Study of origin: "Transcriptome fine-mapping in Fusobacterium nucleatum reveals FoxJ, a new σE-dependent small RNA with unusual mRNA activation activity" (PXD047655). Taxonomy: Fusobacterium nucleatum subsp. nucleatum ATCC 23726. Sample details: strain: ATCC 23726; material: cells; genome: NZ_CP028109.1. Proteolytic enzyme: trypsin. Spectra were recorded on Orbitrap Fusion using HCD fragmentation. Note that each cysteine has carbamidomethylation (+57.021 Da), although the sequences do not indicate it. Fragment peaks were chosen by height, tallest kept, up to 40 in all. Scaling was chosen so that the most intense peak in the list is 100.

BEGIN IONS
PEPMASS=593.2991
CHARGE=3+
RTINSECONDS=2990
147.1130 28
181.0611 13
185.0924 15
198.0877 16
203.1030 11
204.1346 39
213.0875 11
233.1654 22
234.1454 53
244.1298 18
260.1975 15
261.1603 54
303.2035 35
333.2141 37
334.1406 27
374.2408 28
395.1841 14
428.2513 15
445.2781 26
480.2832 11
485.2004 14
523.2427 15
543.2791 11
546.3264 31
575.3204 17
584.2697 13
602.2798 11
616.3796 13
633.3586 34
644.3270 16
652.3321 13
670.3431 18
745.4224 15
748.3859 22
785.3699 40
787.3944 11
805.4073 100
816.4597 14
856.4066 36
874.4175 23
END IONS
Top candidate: ETTDKLDAVGN(+0.98)STAAVGK, 99%
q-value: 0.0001 | Protein: Putative K(+)-stimulated pyrophosphate-energized sodium pump (hppA, Q8RHJ2) | Location: 437-454 | Species: Fusobacterium nucleatum | Precursor neutral mass: 1776.875 Da | Residues the ladder does not order: E1-A8
Fragment matches:
147.1130: y1
204.1346: y2
303.2035: y3
374.2408: y4
445.2781: y5
546.3264: y6
633.3586: y7
748.3859: y8
805.4073: y9
874.4175: b8
428.2513: y5-NH3
787.3944: y9-H2O
213.0875: b2-H2O
670.3431: b6-H2O
785.3699: b7-H2O
856.4066: b8-H2O
203.1030: a2
244.1298: int DK